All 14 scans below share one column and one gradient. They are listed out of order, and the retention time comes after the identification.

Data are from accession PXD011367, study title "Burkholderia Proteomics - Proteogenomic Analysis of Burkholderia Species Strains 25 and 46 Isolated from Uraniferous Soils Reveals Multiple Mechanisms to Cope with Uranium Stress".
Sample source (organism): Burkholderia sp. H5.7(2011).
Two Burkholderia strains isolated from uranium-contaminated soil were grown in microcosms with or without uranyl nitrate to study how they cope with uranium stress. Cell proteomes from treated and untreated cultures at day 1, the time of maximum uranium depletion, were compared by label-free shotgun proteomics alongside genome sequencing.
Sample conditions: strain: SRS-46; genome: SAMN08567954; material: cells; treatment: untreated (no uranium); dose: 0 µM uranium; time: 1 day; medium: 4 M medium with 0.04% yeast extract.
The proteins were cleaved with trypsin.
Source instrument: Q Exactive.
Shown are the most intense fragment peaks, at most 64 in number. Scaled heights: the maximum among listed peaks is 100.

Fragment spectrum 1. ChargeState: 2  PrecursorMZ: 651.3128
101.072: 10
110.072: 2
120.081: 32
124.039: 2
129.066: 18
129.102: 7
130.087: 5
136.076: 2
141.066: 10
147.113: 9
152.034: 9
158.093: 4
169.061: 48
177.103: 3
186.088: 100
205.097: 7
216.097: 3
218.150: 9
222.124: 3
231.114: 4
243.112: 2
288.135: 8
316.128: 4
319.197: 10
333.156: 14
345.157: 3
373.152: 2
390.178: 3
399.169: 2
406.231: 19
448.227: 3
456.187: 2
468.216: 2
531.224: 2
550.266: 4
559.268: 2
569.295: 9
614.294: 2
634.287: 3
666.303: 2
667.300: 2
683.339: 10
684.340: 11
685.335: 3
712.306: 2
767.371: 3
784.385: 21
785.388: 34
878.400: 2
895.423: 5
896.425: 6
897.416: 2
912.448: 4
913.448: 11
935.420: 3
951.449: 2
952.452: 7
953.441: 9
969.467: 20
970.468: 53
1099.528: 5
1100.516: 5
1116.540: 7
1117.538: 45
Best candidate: GQFGQTNYSTAK - 0.99
Fragment matches:
mz,ion
101.072,immonium Q
120.081,immonium F
129.102,y1-H2O
130.087,y1-NH3
136.076,immonium Y
147.113,y1
158.093,a2
169.061,b2-NH3
177.103,int FG-CO
186.088,b2
205.097,int FG
216.097,int TN
218.150,y2
316.128,b3-NH3
319.197,y3
333.156,b3
373.152,b4-NH3
390.178,b4
406.231,y4
569.295,y5
683.339,y6
784.385,y7
895.423,y8-NH3
912.448,y8
951.449,y9-H2O
969.467,y9
1116.540,y10
RT (min): 24.4

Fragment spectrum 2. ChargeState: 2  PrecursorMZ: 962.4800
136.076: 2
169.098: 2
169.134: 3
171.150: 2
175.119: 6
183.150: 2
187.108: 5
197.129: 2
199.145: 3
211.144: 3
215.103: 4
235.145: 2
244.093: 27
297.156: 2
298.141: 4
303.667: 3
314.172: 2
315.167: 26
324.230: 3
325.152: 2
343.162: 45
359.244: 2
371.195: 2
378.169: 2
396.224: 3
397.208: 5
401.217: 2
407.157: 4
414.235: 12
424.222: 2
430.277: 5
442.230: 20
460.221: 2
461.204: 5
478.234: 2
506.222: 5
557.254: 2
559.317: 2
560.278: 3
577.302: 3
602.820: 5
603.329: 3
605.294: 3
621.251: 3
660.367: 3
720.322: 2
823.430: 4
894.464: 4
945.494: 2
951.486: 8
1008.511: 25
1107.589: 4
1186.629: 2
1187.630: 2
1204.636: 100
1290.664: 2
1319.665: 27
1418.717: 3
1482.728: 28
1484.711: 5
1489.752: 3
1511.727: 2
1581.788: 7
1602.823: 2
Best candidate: GADVVYDPVGGAYTEAALR - 0.99
Fragment matches:
mz,ion
136.076,immonium Y
169.134,int PV-CO
171.150,int VV-CO
175.119,y1
187.108,int DV-CO
197.129,int PV
199.145,int VV
215.103,int DV
244.093,b3
314.172,int DVV
315.167,a4
325.152,b4-H2O
343.162,b4
359.244,y3
378.169,int VYD
414.235,a5
424.222,b5-H2O
430.277,y4
442.230,b5
559.317,y5
577.302,a6
602.820,y12^2+
605.294,b6
660.367,y6
720.322,b7
823.430,y7
894.464,y8
951.486,y9
1008.511,y10
1107.589,y11
1186.629,y12-H2O
1187.630,y12-H2O 13C
1204.636,y12
1319.665,y13
1482.728,y14
1581.788,y15
RT (min): 43.3

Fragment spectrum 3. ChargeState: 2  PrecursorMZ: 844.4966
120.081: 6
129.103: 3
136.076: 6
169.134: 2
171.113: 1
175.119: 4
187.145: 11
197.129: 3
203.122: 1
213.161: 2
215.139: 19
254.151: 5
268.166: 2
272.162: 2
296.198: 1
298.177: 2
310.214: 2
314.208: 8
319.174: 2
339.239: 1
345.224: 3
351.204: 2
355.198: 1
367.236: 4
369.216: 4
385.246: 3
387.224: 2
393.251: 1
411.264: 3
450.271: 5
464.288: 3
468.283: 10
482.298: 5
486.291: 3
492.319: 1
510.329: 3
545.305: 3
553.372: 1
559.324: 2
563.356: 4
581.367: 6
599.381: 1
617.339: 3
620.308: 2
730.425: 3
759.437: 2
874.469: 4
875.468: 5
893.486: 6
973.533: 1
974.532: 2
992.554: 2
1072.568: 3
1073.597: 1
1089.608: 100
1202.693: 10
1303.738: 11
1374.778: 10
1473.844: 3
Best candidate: TLVATLPVYLNALSGR - 0.99
Fragment matches:
mz,ion
136.076,immonium Y
171.113,int VA
175.119,y1
187.145,a2
197.129,b2-H2O
213.161,int LV
215.139,b2
254.151,int VAT-H2O
272.162,int VAT
296.198,b3-H2O
310.214,int LPV
314.208,b3
319.174,y3
367.236,b4-H2O
385.246,b4
411.264,int TLPV
468.283,b5-H2O
486.291,b5
545.305,y10^2+
581.367,b6-H2O
599.381,b6
617.339,y6
730.425,y7
875.468,y8-H2O
893.486,y8
992.554,y9
1089.608,y10
1202.693,y11
1303.738,y12
1374.778,y13
1473.844,y14
Another precursor seems to contribute: FDDTNPEKESVEYVDSIVDAVR, 3+, precursor 843.07. Ions: y3 345.224, y5 559.324, y7 759.437, y8 874.469, y9 973.533
RT (min): 52.7

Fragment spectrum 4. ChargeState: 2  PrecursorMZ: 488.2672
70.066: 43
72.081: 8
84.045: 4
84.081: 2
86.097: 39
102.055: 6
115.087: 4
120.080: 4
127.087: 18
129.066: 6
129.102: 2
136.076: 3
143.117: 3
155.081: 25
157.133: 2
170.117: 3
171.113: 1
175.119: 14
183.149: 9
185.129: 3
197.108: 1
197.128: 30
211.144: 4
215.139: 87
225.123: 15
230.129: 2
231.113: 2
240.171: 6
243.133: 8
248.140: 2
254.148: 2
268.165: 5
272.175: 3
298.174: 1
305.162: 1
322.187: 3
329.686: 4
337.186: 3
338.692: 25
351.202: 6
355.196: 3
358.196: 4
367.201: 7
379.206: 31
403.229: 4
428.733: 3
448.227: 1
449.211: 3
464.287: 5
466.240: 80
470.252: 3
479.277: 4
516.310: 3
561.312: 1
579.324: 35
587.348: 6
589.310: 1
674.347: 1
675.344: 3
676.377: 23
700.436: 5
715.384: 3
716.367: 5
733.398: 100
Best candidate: EIGPLSGFR - 0.99
Fragment matches:
mz,ion
70.066,immonium P
84.045,immonium E-H2O
86.097,immonium L/I
102.055,a1
120.080,immonium F
127.087,int GP-CO
143.117,int IG-CO
155.081,int GP
171.113,int IG
175.119,y1
183.149,int PL-CO
211.144,int PL
215.139,a2
225.123,b2-H2O
243.133,b2
268.165,int IGP
298.174,int PLS
305.162,y2-NH3
322.187,y2
329.686,y6-H2O^2+
338.692,y6^2+
355.196,int GPLS
358.196,y7-H2O^2+
367.201,y7^2+
379.206,y3
448.227,y4-H2O
449.211,y4-NH3
466.240,y4
561.312,y5-H2O
579.324,y5
676.377,y6
715.384,y7-H2O
716.367,y7-NH3
733.398,y7
RT (min): 38.7

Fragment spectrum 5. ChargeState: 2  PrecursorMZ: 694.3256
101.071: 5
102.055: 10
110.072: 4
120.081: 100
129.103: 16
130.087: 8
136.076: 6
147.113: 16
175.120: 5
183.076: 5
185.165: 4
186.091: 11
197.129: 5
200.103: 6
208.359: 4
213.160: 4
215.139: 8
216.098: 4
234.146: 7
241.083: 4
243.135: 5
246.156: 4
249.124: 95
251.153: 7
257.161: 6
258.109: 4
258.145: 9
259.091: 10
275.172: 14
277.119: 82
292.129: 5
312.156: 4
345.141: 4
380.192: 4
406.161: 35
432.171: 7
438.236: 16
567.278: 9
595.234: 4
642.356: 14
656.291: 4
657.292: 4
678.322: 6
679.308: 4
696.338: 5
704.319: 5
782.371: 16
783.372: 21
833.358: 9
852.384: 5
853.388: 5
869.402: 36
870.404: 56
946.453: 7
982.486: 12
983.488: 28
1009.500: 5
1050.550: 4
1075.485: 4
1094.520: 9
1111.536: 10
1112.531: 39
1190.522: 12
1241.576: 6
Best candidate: FEELSSQEYQK - 0.99
Fragment matches:
mz,ion
101.071,immonium Q
102.055,immonium E
120.081,immonium F
129.103,y1-H2O
130.087,y1-NH3
136.076,immonium Y
147.113,y1
215.139,int EL-CO
216.098,int SQ
241.083,int EE-H2O
243.135,int EL
249.124,a2
257.161,y2-H2O
258.109,int QE
258.145,y2-NH3
259.091,int EE
275.172,y2
277.119,b2
292.129,int YQ
345.141,int SQE
406.161,b3
432.171,int SSQE
438.236,y3
567.278,y4
782.371,y6
869.402,y7
982.486,y8
1111.536,y9
RT (min): 29.0

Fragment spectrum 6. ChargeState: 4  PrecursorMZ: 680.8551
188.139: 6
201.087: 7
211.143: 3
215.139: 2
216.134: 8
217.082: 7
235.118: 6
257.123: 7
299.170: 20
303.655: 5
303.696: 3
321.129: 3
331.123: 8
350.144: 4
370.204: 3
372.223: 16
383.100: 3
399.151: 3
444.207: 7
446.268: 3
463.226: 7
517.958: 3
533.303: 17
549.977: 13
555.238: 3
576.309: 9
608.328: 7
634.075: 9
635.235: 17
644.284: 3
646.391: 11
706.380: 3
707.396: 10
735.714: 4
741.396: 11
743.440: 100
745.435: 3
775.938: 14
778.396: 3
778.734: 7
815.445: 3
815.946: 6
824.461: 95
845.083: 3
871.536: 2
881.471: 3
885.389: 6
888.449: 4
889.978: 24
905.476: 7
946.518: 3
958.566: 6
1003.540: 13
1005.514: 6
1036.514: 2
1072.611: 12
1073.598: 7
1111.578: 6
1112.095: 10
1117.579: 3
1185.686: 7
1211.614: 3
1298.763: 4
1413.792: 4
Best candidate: LGQAESENLMPHDLINSKPISSAIR - 0.99
Fragment matches:
mz,ion
188.139,int SK-CO
201.087,int AE
211.143,int PI
216.134,int SK
217.082,int ES
235.118,int PH
257.123,int GQA
299.170,b3
331.123,int SEN
350.144,int PHD
370.204,b4
372.223,y7^2+
444.207,int SENL
446.268,y4
463.226,int PHDL
533.303,y5
549.977,y15^3+
576.309,int PHDLI
646.391,y6
707.396,y13^2+
741.396,y20^3+
743.440,y7
775.938,y14^2+
815.445,y15-H2O^2+
815.946,y15-NH3^2+
824.461,y15^2+
871.536,y8
881.471,y16-NH3^2+
889.978,y16^2+
946.518,y17^2+
958.566,y9
1003.540,y18^2+
1072.611,y10
1111.578,y20^2+
1185.686,y11
1211.614,y22^2+
1298.763,y12
1413.792,y13
RT (min): 46.0

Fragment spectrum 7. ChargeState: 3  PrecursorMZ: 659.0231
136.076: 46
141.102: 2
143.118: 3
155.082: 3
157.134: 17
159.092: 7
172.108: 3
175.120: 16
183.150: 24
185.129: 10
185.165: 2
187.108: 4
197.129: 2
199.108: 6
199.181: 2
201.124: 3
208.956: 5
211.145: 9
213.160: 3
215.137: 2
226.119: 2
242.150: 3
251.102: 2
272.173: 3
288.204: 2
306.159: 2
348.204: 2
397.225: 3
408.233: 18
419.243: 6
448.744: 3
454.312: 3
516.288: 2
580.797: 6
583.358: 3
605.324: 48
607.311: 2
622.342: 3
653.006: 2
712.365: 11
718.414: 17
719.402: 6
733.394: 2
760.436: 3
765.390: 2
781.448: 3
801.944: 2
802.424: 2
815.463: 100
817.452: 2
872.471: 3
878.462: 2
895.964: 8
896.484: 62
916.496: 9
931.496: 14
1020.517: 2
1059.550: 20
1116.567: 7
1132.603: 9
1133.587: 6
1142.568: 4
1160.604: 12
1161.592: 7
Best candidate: ALLREPTDYTPIWLMR - 0.99
Fragment matches:
mz,ion
136.076,immonium Y
157.134,a2
159.092,immonium W
175.120,y1
183.150,int PI-CO
185.129,b2
199.108,int PT
211.145,int PI
306.159,y2
397.225,int PIW
408.233,y6^2+
419.243,y3
448.744,b8^2+
454.312,b4
580.797,b10^2+
583.358,b5
605.324,y4
653.006,parent-H2O^3+
718.414,y5
781.448,b7
815.463,y6
878.462,b8-H2O
895.964,y14^2+
896.484,b8
916.496,y7
1059.550,b9
1132.603,a10
1142.568,b10-H2O
1160.604,b10
RT (min): 49.4

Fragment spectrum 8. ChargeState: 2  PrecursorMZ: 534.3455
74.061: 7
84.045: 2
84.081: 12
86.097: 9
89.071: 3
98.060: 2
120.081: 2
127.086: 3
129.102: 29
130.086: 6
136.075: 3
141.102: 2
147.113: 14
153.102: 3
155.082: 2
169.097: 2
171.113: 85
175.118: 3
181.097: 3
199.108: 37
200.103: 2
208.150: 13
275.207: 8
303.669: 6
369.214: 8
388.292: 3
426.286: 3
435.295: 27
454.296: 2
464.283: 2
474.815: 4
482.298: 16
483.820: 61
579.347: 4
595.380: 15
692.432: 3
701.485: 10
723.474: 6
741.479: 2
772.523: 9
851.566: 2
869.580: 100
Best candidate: TPPATVLIKK - 0.99
Fragment matches:
mz,ion
74.061,a1
84.081,immonium K-NH3
86.097,immonium L/I
129.102,y1-H2O
130.086,y1-NH3
141.102,int PA-CO
147.113,y1
169.097,int PA
171.113,a2
181.097,b2-H2O
199.108,b2
275.207,y2
369.214,int PATV
388.292,y3
426.286,y8-H2O^2+
435.295,y8^2+
474.815,y9-H2O^2+
482.298,int PATVL
483.820,y9^2+
579.347,int PPATVL
595.380,int PATVLI
701.485,y6
772.523,y7
851.566,y8-H2O
869.580,y8
RT (min): 26.3

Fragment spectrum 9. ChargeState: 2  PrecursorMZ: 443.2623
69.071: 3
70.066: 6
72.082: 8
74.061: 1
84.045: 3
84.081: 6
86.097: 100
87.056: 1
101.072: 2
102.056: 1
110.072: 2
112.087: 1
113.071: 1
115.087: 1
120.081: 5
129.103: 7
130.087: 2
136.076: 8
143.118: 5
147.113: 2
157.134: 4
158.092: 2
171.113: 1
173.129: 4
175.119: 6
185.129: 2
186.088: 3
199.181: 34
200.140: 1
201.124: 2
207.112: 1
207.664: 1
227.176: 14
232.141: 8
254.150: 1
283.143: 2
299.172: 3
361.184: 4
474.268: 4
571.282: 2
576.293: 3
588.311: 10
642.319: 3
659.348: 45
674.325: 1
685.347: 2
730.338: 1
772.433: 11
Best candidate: ILANLEGR - 0.99
Fragment matches:
mz,ion
84.045,immonium E-H2O
86.097,immonium L/I
87.056,immonium N
102.056,immonium E
112.087,immonium R-NH3
157.134,int LA-CO
158.092,y1-NH3
175.119,y1
185.129,int LA
186.088,int AN
199.181,a2
227.176,b2
232.141,y2
299.172,int LAN
361.184,y3
474.268,y4
571.282,y5-NH3
588.311,y5
642.319,y6-NH3
659.348,y6
772.433,y7
RT (min): 28.6

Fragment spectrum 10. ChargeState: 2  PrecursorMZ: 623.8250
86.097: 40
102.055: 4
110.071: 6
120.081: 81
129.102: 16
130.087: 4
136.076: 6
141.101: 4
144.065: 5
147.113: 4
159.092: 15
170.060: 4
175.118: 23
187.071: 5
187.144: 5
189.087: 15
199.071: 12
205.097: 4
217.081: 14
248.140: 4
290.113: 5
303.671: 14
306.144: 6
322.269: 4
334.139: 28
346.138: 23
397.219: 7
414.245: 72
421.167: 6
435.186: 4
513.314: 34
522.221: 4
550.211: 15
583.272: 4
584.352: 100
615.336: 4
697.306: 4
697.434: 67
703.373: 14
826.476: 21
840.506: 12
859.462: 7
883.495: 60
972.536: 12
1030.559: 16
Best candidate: DTFGEIAVPAAR - 0.99
Fragment matches:
mz,ion
86.097,immonium L/I
102.055,immonium E
120.081,immonium F
175.118,y1
187.071,int GE
189.087,a2
199.071,b2-H2O
205.097,int FG
217.081,b2
306.144,int TFG
334.139,int FGE
346.138,b3-H2O
397.219,y4-NH3
414.245,y4
421.167,b4
435.186,int TFGE
513.314,y5
522.221,a5
550.211,b5
584.352,y6
697.434,y7
826.476,y8
883.495,y9
1030.559,y10
RT (min): 40.0

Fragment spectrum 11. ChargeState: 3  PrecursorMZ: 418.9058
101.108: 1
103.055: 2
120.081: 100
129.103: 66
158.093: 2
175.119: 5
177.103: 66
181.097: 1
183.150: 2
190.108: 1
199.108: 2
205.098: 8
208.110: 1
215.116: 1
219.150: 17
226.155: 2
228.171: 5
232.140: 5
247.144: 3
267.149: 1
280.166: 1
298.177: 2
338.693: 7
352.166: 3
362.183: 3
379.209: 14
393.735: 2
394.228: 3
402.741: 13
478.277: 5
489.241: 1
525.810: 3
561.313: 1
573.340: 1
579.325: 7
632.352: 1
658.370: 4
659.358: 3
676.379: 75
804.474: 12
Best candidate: GFFVKPTVFGR - 0.99
Fragment matches:
mz,ion
101.108,immonium K
120.081,immonium F
158.093,y1-NH3
175.119,y1
177.103,a2
181.097,int PT-H2O
190.108,y3^2+
199.108,int PT
205.098,b2
215.116,y2-NH3
219.150,int FV-CO
226.155,int KP
228.171,int VK
232.140,y2
247.144,int FV
280.166,int PTV-H2O
298.177,int PTV
338.693,b6^2+
352.166,b3
362.183,y3-NH3
379.209,y3
393.735,y7-H2O^2+
394.228,y7-NH3^2+
402.741,y7^2+
478.277,y4
525.810,y9^2+
561.313,b5-H2O
579.325,b5
658.370,b6-H2O
659.358,b6-NH3
676.379,b6
804.474,y7
RT (min): 38.9

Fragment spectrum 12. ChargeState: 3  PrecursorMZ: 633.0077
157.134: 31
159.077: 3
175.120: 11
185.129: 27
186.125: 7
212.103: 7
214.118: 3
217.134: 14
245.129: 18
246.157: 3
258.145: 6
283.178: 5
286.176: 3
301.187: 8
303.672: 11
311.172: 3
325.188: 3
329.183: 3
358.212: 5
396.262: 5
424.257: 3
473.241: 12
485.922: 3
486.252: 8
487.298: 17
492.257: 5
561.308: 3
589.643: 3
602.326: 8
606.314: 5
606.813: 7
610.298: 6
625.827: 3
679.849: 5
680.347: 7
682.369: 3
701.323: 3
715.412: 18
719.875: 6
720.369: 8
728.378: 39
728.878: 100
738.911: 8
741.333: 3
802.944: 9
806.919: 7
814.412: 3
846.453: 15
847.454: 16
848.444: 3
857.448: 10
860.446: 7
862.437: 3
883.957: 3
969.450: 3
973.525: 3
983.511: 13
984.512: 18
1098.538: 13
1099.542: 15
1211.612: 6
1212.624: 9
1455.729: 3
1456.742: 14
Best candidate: LATGVPFLDHMLDQIAR - 0.99
Fragment matches:
mz,ion
157.134,a2
175.120,y1
185.129,b2
246.157,y2
258.145,int TGV
286.176,b3
325.188,b4-H2O
329.183,int ATGV
358.212,y6^2+
424.257,b5-H2O
473.241,int PFLD
487.298,y4
492.257,y8^2+
602.326,y5
606.314,y10^2+
606.813,y10^2+ 13C
610.298,int PFLDH
679.849,y11^2+
680.347,y11^2+ 13C
715.412,y6
728.378,y12^2+
846.453,y7
847.454,y7 13C
883.957,y16-NH3^2+
983.511,y8
1098.538,y9
1099.542,y9 13C
1211.612,y10
1455.729,y12
RT (min): 56.8

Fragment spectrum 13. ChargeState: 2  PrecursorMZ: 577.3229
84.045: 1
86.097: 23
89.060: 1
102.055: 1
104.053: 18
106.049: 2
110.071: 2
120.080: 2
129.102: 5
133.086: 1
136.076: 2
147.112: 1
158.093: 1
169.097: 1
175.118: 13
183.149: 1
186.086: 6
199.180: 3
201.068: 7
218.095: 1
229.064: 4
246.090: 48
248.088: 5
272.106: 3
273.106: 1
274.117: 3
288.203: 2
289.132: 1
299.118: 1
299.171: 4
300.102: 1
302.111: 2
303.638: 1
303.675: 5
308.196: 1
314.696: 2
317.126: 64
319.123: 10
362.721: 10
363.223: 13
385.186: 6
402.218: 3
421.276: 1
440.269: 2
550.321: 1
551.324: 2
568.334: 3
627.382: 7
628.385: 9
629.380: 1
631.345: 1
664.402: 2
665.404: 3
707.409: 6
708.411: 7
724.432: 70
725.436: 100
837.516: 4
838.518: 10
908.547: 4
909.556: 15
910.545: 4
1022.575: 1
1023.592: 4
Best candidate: MNALPPLLER - 0.99
Fragment matches:
mz,ion
84.045,immonium E-H2O
86.097,immonium L/I
102.055,immonium E
104.053,immonium M
158.093,y1-NH3
175.118,y1
186.086,int NA
218.095,a2
229.064,b2-NH3
246.090,b2
289.132,a3
299.118,b3-H2O
299.171,int NAL
300.102,b3-NH3
308.196,int LPP
317.126,b3
362.721,y6^2+
421.276,int LPPL
550.321,int PPLLE
627.382,y5
707.409,y6-NH3
724.432,y6
837.516,y7
908.547,y8
RT (min): 42.4

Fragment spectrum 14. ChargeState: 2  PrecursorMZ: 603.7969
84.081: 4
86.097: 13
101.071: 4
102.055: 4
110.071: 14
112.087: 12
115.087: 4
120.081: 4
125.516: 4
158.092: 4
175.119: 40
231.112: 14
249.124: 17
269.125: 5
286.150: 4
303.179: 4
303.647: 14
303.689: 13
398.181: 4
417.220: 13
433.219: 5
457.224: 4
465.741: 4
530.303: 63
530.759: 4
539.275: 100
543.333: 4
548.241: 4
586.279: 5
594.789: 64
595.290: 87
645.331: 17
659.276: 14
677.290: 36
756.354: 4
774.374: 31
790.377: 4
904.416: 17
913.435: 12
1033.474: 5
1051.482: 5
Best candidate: EFREDLNQR - 0.99
Fragment matches:
mz,ion
86.097,immonium L/I
101.071,immonium Q
102.055,a1
112.087,immonium R-NH3
120.081,immonium F
158.092,y1-NH3
175.119,y1
249.124,a2
286.150,y2-NH3
303.179,y2
417.220,y3
433.219,b3
457.224,y7-NH3^2+
465.741,y7^2+
530.303,y4
530.759,y8-NH3^2+
539.275,y8^2+
594.789,parent-H2O^2+
595.290,parent-H2O^2+ 13C
645.331,y5
659.276,b5-H2O
677.290,b5
774.374,y6
790.377,b6
904.416,b7
RT (min): 24.8